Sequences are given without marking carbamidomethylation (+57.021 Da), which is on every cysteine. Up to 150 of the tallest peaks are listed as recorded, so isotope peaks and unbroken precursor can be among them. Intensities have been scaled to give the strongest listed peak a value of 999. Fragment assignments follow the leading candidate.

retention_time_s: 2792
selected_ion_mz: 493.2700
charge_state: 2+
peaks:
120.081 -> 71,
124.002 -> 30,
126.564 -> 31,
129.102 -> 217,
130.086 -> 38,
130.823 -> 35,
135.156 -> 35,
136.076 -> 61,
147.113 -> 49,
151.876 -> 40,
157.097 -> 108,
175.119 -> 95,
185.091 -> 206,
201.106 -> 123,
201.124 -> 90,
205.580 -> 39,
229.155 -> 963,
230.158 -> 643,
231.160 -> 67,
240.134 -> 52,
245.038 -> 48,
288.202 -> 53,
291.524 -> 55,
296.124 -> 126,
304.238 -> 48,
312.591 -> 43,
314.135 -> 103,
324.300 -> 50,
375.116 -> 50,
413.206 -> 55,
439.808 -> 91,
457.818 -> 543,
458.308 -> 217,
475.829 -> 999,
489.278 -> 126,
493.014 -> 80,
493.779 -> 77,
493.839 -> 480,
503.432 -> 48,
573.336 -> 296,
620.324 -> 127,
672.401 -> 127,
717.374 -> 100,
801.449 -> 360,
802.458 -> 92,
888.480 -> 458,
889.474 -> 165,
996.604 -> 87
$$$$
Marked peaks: y8 888.480 | y7 801.449 | y5 573.336 | y4 458.308 | b2 185.091 | y6 672.401 | b3-18 296.124 | a2 157.097 | b3 314.135 | y1 175.119 | y7 M+1 802.458 | b4 413.206 | y2 288.202
Sequences that fit:
- PSEVDGLLR: almost certain, 99%
Modifications: none; Precursor error: +1.5 ppm; Intensity explained: 28%

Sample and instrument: The sample derives from Homo sapiens. Fragmentation was done with HCD.